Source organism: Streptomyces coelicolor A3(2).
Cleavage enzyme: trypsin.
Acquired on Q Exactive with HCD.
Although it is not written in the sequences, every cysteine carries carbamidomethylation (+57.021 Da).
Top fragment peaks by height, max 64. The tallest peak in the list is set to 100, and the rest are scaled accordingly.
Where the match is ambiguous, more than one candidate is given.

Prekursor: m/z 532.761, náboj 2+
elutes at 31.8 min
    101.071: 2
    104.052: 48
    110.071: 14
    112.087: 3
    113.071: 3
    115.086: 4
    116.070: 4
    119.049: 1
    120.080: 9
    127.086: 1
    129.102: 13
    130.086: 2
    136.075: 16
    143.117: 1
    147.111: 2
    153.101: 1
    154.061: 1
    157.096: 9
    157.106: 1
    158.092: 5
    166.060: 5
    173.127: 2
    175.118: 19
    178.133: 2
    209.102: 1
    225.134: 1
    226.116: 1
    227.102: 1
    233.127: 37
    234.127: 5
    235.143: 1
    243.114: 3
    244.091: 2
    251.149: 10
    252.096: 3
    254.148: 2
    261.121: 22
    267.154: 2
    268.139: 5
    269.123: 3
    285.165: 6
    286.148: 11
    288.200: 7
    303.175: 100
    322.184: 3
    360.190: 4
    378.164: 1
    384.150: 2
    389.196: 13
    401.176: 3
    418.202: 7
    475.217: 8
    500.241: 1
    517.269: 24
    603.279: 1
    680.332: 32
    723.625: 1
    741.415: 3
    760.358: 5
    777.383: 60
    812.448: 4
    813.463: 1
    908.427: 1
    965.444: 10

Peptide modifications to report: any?
Yes. Mods: deamidation on N7.

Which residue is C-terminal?
It is arginine (R).

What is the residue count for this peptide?
Residue count: 9.

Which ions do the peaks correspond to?
| m/z | ion |
|---|---|
| 175.12 | y1 |
| 303.18 | y2 |
| 418.20 | y3 |
| 517.27 | y4 |
| 680.33 | y5 |
| 777.38 | y6 |
| 389.20 | y6++ |
| 908.43 | y7 |
| 965.44 | y8 |
| 157.10 | b2 |
| 157.11 | y1-H2O |
| 158.09 | y1-NH3 |
| 285.17 | y2-H2O |
| 286.15 | y2-NH3 |
| 401.18 | y3-NH3 |
| 500.24 | y4-NH3 |
| 760.36 | y6-NH3 |
| 129.10 | a2 |
| 233.13 | internal PY-CO |
| 244.09 | internal N(deam)Q |
| 261.12 | internal PY |
| 360.19 | internal PYV |
| 378.16 | internal YVN(deam) |
| 475.22 | internal PYVN(deam) |
| 101.07 | Q immonium |
| 104.05 | M immonium |
| 112.09 | R-NH3 immonium |
| 136.08 | Y immonium |

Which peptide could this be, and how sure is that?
{"VGMPYVN(deam)QR": 0.99}

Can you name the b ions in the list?
b2.